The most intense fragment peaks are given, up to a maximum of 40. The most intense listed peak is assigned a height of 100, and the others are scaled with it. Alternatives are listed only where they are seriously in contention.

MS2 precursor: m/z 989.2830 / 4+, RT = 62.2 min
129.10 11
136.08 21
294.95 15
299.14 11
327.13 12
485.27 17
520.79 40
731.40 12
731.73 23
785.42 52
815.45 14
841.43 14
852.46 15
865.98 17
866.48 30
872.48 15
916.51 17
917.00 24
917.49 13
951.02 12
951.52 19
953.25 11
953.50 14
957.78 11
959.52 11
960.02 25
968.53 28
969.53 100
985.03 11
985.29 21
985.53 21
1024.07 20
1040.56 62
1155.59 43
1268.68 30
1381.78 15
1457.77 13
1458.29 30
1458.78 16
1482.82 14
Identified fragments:
- y1-18, 129.10
- immonium Y, 136.08
- internal YY-28, 299.14
- internal YY, 327.13
- y8^2+, 485.27
- y9^2+, 520.79
- b7, 785.42
- y6, 815.45
- y7, 872.48
- y8-18, 951.52
- y8, 969.53
- b9, 985.53
- y9, 1040.56
- y10, 1155.59
- y11, 1268.68
- b24^2+, 1457.77
- y13, 1482.82
Best match: ERGITIDISLWK[Acetyl]FETSKYYVTIIDAPGHRDFIK (low, 45%); alternatively ERGITIDISLWKFETSK[Acetyl]YYVTIIDAPGHRDFIK (low, 40%)
Neutral mass: 3953.103 Da

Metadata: The sample was taken from Homo sapiens. Enzymatic digestion was performed using trypsin. Fragmentation type: HCD.